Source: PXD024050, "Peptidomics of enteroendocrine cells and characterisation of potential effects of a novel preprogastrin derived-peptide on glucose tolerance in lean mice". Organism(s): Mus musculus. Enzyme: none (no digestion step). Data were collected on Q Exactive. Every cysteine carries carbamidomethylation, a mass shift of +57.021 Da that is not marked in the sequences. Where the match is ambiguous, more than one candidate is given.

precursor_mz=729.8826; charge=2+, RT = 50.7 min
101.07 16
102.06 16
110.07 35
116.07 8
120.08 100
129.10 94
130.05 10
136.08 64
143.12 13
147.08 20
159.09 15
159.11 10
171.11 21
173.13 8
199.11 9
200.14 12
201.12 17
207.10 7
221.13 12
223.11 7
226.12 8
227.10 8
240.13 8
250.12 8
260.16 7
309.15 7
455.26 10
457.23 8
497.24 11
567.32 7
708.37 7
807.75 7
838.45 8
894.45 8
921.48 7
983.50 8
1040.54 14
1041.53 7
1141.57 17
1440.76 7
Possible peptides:
1. VAFTGSTEVGHLIQ	90%
Modifications: none
Molecular formula: C65H103N17O21
Calculated mass: 1457.7514 Da
Error: -0.5 ppm
Explained intensity: 42%
Measured neutral mass: 1457.751 Da
Order taken from the database: V1-A2, G5-V9, G10-L12
What each peak is: 120.08: F immonium, 110.07: H immonium, 171.11: b2, 147.08: y1, 1141.57: y11, 102.06: E immonium, 101.07: Q immonium, 1040.54: y10, 143.12: a2, 130.05: y1-NH3, 567.32: y5, 260.16: y2